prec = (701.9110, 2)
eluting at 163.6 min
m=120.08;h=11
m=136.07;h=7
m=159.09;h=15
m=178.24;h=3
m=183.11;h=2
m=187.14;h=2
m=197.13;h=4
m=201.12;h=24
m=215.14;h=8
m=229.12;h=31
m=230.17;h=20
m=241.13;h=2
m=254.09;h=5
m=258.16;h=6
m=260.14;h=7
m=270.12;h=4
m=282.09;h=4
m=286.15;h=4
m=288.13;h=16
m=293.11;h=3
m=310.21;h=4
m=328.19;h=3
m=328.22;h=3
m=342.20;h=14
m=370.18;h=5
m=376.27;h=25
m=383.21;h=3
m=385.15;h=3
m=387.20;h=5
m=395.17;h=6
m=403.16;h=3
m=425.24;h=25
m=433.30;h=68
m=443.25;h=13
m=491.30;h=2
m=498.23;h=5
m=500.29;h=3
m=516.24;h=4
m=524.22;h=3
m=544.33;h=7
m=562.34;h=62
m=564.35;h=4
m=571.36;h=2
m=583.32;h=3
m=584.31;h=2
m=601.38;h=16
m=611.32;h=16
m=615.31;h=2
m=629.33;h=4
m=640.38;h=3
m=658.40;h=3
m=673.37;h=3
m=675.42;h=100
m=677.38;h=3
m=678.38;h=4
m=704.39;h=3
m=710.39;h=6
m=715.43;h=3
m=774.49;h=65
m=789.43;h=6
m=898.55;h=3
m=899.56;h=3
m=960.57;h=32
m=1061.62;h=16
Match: DLLTWVLEGK(+229.16) - very high
Modified residues: a TMT 6/10/11-plex tag on K10; Share of listed intensity explained: 82%; Bond coverage: 8 of 9; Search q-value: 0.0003; From protein: Prostaglandin reductase 1 (PTGR1, A0ABI7WG65); Location: 319-328; Neutral mass: 1401.807 Da
What each peak is:
* 159.09 = imm. W
* 187.14 = internal LT-CO
* 197.13 = internal LT-H2O
* 201.12 = a2
* 215.14 = internal LT
* 229.12 = b2
* 230.17 = cleaved tag
* 258.16 = internal WV-CO
* 260.14 = internal TW-CO
* 270.12 = internal TW-H2O
* 286.15 = internal WV
* 288.13 = internal TW
* 310.21 = internal LLT-H2O
* 328.22 = internal LLT
* 342.20 = b3
* 376.27 = y1
* 387.20 = internal TWV
* 425.24 = b4-H2O
* 433.30 = y2
* 443.25 = b4
* 500.29 = internal LTWV
* 544.33 = y3-H2O
* 562.34 = y3
* 611.32 = b5-H2O
* 629.33 = b5
* 658.40 = y4-NH3
* 675.42 = y4
* 710.39 = b6-H2O
* 774.49 = y5
* 960.57 = y6
* 1061.62 = y7

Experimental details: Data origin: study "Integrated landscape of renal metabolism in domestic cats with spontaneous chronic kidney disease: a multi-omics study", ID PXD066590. Species of origin: Felis catus. Conditions of this sample: material: kidney cortex. Proteins were subjected to digestion with trypsin. Spectrometer: Orbitrap Fusion Lumos.